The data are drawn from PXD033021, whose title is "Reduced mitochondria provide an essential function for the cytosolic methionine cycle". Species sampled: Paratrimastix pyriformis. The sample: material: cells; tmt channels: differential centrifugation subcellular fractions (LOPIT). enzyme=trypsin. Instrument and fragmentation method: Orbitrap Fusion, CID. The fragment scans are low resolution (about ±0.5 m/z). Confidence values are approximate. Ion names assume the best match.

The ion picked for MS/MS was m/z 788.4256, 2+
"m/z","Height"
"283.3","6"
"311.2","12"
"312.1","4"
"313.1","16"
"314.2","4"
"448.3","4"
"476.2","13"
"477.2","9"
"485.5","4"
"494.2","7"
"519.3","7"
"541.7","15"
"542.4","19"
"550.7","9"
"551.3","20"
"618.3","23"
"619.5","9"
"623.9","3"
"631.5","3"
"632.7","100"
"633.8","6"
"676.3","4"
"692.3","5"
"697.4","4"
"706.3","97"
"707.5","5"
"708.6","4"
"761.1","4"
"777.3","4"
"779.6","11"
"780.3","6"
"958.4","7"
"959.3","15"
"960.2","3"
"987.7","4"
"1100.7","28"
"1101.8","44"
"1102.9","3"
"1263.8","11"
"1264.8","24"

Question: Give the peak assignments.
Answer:
- 313.1: y2
- 448.3: b2
- 476.2: y3
- 519.3: b3
- 618.3: b4
- 619.5: b4 iso1
- 779.6: precursor-H2O^2+
- 958.4: y8
- 987.7: b8
- 1100.7: b9
- 1263.8: b10

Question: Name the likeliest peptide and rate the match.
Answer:
  [TMT6plex]-FAAVGPNTIYFF - confident

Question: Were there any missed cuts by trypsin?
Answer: No missed sites.

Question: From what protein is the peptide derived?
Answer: 77 kDa echinoderm microtubule-associated protein (PAPYR_3191, A0ABQ8UN01), residues 237 to 248.

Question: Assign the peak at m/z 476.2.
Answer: The m/z 476.2 peak is y3, meaning the last 3 residues (YFF), charge 1+.

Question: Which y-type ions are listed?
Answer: y2, y3 and y8.